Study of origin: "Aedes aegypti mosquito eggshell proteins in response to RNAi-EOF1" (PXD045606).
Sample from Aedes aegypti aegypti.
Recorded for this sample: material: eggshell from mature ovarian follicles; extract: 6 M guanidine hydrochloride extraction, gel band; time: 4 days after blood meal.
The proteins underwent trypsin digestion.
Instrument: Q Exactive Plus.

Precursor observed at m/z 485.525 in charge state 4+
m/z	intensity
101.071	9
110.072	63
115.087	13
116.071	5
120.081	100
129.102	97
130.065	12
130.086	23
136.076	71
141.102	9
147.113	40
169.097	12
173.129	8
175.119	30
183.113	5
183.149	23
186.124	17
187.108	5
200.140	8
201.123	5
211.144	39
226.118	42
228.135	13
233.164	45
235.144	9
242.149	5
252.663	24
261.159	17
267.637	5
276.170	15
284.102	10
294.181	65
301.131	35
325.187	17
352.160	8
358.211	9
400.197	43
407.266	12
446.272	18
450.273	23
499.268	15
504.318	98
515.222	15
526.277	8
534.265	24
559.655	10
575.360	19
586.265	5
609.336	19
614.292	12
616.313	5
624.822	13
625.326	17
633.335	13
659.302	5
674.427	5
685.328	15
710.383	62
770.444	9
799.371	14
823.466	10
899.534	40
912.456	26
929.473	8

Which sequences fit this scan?
VYHVDANLKPQVAPLFK (firm, 99%)

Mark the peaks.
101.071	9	Q immonium
110.072	63	H immonium
115.087	13	n/a
116.071	5	n/a
120.081	100	F immonium
129.102	97	y(1)-H2O
130.065	12	n/a
130.086	23	y(1)-NH3
136.076	71	Y immonium
141.102	9	internal-AP-CO
147.113	40	y(1)
169.097	12	internal-AP
173.129	8	n/a
175.119	30	n/a
183.113	5	n/a
183.149	23	internal-PL-CO
186.124	17	n/a
187.108	5	n/a
200.140	8	internal-NL-CO
201.123	5	n/a
211.144	39	internal-PL
226.118	42	internal-PQ
228.135	13	internal-NL
233.164	45	internal-LF-CO
235.144	9	a(2)
242.149	5	n/a
252.663	24	y(4)++
261.159	17	internal-LF
267.637	5	n/a
276.170	15	y(2)-H2O
284.102	10	n/a
294.181	65	y(2)
301.131	35	internal-YH
325.187	17	internal-PQV
352.160	8	internal-HVD
358.211	9	internal-PLF
400.197	43	b(3)
407.266	12	y(3)
446.272	18	n/a
450.273	23	y(8)++
499.268	15	b(4)
504.318	98	y(4)
515.222	15	internal-YHVD
526.277	8	n/a
534.265	24	n/a
559.655	10	y(15)+++
575.360	19	y(5)
586.265	5	n/a
609.336	19	n/a
614.292	12	b(5)
616.313	5	n/a
624.822	13	b(11)-NH3++
625.326	17	b(11)-NH3++ iso1
633.335	13	b(11)++
659.302	5	n/a
674.427	5	y(6)
685.328	15	b(6)
710.383	62	n/a
770.444	9	y(14)++
799.371	14	b(7)
823.466	10	b(15)++
899.534	40	y(8)
912.456	26	b(8)
929.473	8	n/a

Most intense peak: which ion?
The signal at m/z 120.081 is annotated F immonium: the immonium ion of phenylalanine.

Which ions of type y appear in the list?
y1, y2, y3, y4, y5, y6, y8, y14 and y15.

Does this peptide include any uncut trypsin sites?
Count: 0.